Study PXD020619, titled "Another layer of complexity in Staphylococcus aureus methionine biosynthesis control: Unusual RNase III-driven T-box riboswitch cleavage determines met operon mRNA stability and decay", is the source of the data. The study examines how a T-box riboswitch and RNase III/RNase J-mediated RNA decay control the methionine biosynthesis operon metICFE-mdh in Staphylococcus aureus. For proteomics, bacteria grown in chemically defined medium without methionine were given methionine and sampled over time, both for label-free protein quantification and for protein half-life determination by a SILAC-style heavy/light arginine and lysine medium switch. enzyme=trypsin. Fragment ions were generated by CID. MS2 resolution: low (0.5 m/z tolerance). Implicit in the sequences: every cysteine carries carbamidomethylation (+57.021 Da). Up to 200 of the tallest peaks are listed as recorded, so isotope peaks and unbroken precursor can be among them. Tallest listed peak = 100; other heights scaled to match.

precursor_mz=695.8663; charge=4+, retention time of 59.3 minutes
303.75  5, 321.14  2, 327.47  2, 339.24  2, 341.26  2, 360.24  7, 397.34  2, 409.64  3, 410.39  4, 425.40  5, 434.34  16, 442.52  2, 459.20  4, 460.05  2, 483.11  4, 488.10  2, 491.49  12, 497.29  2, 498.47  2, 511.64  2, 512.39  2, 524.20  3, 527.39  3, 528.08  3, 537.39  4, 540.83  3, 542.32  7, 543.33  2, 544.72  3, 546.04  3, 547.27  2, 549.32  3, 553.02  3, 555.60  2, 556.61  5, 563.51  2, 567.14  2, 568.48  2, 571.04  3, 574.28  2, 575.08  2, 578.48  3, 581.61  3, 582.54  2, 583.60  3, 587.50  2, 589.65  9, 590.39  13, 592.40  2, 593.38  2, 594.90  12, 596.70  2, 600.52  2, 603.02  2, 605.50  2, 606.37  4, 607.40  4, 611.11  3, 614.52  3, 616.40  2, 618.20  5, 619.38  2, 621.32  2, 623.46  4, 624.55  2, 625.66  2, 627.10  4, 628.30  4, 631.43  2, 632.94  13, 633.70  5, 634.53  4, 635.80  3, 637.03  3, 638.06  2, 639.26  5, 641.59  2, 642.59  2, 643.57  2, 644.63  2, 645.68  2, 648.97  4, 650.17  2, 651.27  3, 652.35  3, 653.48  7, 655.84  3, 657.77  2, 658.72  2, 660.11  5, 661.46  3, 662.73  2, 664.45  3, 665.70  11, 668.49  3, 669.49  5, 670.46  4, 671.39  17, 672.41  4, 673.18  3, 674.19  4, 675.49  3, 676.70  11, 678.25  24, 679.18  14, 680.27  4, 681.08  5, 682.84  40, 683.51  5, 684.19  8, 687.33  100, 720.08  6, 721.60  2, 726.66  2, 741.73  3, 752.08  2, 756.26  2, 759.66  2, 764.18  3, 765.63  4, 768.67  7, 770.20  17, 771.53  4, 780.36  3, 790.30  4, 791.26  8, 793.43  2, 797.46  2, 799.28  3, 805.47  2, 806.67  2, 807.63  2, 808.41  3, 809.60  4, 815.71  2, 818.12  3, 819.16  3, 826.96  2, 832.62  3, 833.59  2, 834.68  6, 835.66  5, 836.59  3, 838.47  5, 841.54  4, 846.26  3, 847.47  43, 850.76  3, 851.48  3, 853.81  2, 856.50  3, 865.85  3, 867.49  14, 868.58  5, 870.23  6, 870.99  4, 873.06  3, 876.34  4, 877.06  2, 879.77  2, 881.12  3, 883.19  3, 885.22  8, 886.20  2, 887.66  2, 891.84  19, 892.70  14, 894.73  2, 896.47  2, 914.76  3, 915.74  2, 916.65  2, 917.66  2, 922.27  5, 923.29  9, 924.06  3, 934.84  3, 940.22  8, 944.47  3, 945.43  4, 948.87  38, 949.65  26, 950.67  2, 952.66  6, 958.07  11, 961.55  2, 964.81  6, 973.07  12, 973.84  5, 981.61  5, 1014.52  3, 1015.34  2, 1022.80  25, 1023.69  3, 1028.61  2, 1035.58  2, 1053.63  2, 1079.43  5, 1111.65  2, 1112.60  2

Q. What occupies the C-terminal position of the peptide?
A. Lysine, symbol K.

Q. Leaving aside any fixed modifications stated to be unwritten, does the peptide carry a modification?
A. Yes, the peptide has a heavy SILAC label on R11 and a heavy SILAC label on K25.

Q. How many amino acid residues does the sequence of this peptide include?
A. 25 amino acid residues.

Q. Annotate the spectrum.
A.
* 434.34 = y7^2+
* 491.49 = y8^2+
* 542.32 = y4
* 543.33 = y4 13C
* 671.39 = y5
* 672.41 = y5 13C
* 770.20 = y6 or b22-H2O^3+
* 847.47 = y23^3+
* 867.49 = y7
* 868.58 = y7 13C
* 885.22 = y24^3+
* 948.87 = b18-H2O^2+
* 973.07 = y17^2+
* 1022.80 = y18^2+

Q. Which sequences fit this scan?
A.
#1 QLGSTHIVVGR[Label:13C(6)15N(4)]PITQSDNPVESYHK[Label:13C(6)15N(2)] (confidence 0.99)

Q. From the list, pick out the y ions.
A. y4, y5, y7, y8, y17, y18, y23 and y24.

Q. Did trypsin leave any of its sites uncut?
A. No.

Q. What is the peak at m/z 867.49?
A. The peak at m/z 867.49 is assigned to y7, which represents the last 7 residues (PVESYHK), charge 1+.